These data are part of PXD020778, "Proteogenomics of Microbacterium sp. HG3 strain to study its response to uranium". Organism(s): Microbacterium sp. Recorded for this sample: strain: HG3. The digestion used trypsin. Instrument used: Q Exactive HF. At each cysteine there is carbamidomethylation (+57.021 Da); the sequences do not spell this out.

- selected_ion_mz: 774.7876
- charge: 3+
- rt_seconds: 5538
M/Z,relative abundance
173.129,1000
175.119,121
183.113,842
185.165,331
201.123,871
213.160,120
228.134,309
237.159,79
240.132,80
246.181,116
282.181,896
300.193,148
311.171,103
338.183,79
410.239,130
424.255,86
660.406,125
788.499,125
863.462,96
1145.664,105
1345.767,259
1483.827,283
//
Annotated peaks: a2 = 173.129; b3-H2O = 282.181; b2 = 201.123; b2-H2O = 183.113; int(VL-CO) = 185.165; int(LN) = 228.134; y12 = 1345.767; b3 = 300.193; y6 = 660.406; y7 = 788.499; int(VL) = 213.160; y2 = 246.181; y10 = 1145.664; int(TVH) = 338.183
Rank 1: VTVLNLTVHSIDIEKGLMLVK (prob. 0.90)
Modifications: none
Molecular formula: C105H184N26O30S
Monoisotopic mass: 2321.3392 Da
Share of listed intensity explained: 84%
Backbone bonds with an ion: 7 of 20
Observed mass: 2321.341 Da
Order taken from the database: V1-T2, L4-H9, S10-I11, D12-E14, G16-L19, V20-K21